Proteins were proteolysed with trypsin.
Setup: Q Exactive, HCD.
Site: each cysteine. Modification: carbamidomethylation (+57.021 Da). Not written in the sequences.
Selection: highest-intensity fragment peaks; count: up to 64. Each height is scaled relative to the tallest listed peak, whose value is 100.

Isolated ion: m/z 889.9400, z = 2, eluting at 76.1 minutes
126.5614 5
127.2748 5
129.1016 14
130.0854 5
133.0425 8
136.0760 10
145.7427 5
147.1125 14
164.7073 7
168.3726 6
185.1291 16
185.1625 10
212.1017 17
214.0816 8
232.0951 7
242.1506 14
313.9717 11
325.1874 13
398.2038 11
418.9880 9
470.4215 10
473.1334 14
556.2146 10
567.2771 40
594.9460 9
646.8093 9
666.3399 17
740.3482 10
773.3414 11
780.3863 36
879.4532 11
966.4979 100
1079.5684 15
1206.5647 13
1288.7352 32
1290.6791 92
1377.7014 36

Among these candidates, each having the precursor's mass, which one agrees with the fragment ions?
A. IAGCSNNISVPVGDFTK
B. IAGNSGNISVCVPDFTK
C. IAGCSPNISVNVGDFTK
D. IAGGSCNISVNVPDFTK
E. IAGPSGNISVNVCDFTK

C, i.e. IAGCSPNISVNVGDFTK. Per candidate, the matched b and y ions number 7 for A, 3 for B, 11 for C, 3 for D and 3 for E.

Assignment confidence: 0.99
Matched peaks:
147.1125	y1+
567.2771	y5+
666.3399	y6+
780.3863	y7+
879.4532	y8+
966.4979	y9+
1079.5684	y10+
1290.6791	y12+
1377.7014	y13+
185.1291	b2+
242.1506	b3+
129.1016	y1-H2O+
130.0854	y1-NH3+
212.1017	internal PN
325.1874	internal PNI
133.0425	imm(C(cam))